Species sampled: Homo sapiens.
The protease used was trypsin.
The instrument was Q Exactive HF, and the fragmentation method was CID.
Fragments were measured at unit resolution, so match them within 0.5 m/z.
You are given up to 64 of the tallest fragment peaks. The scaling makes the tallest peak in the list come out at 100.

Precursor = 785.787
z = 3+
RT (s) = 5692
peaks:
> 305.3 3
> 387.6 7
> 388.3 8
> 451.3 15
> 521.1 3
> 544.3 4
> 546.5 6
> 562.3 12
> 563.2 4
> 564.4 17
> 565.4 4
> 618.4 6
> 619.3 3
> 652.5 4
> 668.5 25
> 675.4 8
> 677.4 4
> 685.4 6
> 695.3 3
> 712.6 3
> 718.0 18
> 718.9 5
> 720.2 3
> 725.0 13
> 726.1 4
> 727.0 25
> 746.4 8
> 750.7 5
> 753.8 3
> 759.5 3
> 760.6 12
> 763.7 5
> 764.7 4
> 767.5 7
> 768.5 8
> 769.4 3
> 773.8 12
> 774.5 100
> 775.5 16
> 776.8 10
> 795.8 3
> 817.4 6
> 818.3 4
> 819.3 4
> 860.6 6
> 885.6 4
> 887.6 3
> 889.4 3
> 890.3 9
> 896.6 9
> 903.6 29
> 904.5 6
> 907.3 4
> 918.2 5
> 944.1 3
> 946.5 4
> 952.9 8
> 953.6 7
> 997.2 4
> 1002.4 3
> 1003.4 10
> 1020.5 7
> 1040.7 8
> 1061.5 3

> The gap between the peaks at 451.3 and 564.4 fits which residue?
Subtraction gives 113.1, which matches the residue mass of leucine or isoleucine (L/I) (113.1).

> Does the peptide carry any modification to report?
Yes. To be listed: a TMTpro tag on K11 and a TMTpro tag on K16.

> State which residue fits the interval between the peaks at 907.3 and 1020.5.
The peaks are 113.2 apart, matching leucine or isoleucine (L/I) with residue mass 113.1.

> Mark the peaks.
y1 = 451.3 | y2 = 564.4 | y3 = 677.4 | y4 = 774.5 | y5 = 903.6 | y6++ = 668.5 | y7++ = 725.0 | y8++ = 760.6 | y10++ = 860.6 | y11++ = 918.2 | y13++ = 997.2 | y14++ = 1040.7 | b9 = 907.3 | b10 = 1020.5 | b11++ = 727.0 | b14++ = 896.6 | b9-NH3 = 890.3 | b10-H2O = 1002.4 | b10-NH3 = 1003.4 | b11-H2O++ = 718.0 | y2 13C = 565.4 | y4 13C = 775.5 | y5 13C = 904.5

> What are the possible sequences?
* QFSSADEAALK[+304.2071]EPIIK[+304.2071] [99%]

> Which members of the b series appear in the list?
b9, b10, b11 and b14.

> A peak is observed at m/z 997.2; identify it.
Peak at m/z 997.2, assigned y13++: the last 13 residues (SADEAALKEPIIK), charge 2+.

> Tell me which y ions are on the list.
y1, y2, y3, y4, y5, y6, y7, y8, y10, y11, y13 and y14.

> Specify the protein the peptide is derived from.
Methylcrotonoyl-CoA carboxylase beta chain, mitochondrial (MCCC2, Q9HCC0), residues 496 to 511.